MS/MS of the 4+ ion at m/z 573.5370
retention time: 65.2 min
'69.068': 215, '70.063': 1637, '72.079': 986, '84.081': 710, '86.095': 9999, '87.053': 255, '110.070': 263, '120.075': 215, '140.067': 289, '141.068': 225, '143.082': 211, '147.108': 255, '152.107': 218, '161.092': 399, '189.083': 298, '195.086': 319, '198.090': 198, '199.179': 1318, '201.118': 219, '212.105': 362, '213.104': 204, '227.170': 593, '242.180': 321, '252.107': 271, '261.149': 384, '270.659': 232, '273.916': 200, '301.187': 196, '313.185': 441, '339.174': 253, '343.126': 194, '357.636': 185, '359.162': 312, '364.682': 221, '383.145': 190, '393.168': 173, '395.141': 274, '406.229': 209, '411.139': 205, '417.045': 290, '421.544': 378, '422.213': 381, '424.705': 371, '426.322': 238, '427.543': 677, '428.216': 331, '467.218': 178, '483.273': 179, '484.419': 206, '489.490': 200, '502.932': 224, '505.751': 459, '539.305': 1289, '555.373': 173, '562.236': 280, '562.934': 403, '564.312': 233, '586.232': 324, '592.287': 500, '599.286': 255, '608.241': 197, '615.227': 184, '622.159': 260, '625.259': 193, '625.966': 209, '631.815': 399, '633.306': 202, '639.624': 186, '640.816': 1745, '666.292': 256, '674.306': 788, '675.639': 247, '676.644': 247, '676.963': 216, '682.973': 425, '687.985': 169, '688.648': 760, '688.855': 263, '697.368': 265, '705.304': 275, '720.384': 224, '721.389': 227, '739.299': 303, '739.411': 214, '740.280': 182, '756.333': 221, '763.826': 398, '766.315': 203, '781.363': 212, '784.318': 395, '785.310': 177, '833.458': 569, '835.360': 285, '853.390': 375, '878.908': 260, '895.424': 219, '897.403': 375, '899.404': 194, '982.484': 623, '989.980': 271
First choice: unknown
Observed mass: 2290.119 Da

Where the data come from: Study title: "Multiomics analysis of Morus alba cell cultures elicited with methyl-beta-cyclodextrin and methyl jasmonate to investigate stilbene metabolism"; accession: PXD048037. Sample origin: Morus alba. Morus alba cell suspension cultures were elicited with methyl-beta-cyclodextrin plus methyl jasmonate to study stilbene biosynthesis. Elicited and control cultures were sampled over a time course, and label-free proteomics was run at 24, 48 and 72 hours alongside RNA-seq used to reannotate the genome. Recorded for this sample: material: suspension culture cells; extract: total protein, phenol extraction, tryptic digest. Cleavage enzyme: trypsin. Instrument: 6550 iFunnel Q-TOF LC/MS (fragmentation by CID).